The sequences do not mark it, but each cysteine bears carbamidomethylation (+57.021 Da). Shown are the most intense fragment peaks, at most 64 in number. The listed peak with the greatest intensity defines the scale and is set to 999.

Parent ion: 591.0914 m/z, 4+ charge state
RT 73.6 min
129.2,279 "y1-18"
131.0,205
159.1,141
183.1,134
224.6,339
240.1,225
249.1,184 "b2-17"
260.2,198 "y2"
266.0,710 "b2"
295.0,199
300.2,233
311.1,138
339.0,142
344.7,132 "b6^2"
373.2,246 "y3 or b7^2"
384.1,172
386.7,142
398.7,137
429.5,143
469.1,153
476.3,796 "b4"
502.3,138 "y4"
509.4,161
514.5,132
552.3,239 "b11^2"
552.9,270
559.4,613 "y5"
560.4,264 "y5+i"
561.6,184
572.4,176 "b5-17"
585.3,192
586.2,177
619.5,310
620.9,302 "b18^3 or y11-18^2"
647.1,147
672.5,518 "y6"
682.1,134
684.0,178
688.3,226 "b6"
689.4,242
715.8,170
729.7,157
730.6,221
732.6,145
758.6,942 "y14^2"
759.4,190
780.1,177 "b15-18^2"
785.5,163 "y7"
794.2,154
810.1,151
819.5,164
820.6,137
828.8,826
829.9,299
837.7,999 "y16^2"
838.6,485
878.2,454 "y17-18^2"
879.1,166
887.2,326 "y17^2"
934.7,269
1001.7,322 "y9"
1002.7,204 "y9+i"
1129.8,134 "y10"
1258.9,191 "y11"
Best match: HQPILVGTGSIEKSELIGELLK (confident)
Modifications: none
Error: +2.1 ppm
Share of listed intensity explained: 52%
Bond coverage: 13 of 21
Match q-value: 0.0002
Observed mass: 2360.336 Da

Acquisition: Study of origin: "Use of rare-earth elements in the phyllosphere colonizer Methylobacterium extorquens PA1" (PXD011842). The sample was sourced from Methylorubrum extorquens PA1. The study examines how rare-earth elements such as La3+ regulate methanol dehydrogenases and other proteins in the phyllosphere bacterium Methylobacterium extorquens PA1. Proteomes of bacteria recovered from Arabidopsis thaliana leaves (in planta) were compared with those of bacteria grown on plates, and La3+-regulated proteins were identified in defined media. The sample: strain: PA1; material: bacterial cells. Proteins were subjected to digestion with trypsin. Instrument: Orbitrap Fusion, HCD. The fragment scans are low resolution (about ±0.5 m/z).